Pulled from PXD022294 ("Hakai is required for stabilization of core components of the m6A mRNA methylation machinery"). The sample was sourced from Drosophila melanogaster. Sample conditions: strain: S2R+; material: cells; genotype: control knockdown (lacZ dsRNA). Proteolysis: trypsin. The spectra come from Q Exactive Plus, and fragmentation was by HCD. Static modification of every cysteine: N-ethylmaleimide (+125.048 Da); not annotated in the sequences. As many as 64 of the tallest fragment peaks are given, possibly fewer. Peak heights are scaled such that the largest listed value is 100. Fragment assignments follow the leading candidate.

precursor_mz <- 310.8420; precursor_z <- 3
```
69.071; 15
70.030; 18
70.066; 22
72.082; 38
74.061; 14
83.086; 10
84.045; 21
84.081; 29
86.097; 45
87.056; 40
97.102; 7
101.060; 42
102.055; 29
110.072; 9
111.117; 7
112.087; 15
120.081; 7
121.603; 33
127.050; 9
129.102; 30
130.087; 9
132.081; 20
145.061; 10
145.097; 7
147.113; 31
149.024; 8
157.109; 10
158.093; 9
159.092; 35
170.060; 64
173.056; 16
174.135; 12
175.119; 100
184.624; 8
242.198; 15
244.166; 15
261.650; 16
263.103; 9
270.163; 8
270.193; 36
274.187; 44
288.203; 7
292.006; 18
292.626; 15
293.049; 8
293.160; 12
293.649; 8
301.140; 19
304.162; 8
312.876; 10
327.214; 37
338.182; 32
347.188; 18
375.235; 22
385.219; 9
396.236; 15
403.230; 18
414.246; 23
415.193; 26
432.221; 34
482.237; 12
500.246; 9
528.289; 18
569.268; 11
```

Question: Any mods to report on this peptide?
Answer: The answer is no.

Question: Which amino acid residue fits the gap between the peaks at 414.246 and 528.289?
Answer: Spacing 114.043 -> asparagine (N), residue mass 114.043.

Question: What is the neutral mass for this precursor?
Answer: Mass (neutral) 929.504 Da, computed as (m/z − 1.00728) × 3.

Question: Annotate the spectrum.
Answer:
  72.082 imm V
  84.045 imm E-H2O
  86.097 imm L/I
  87.056 imm N
  102.055 imm E
  112.087 imm R-NH3
  157.109 y1-H2O
  158.093 y1-NH3
  175.119 y1
  242.198 a2
  270.193 b2
  274.187 y2
  293.649 y5-H2O++
  327.214 b3
  385.219 y3-H2O
  396.236 b4-H2O
  403.230 y3
  414.246 b4
  500.246 y4-NH3
  528.289 b5

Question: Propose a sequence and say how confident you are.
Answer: RIGSNEVR [0.99]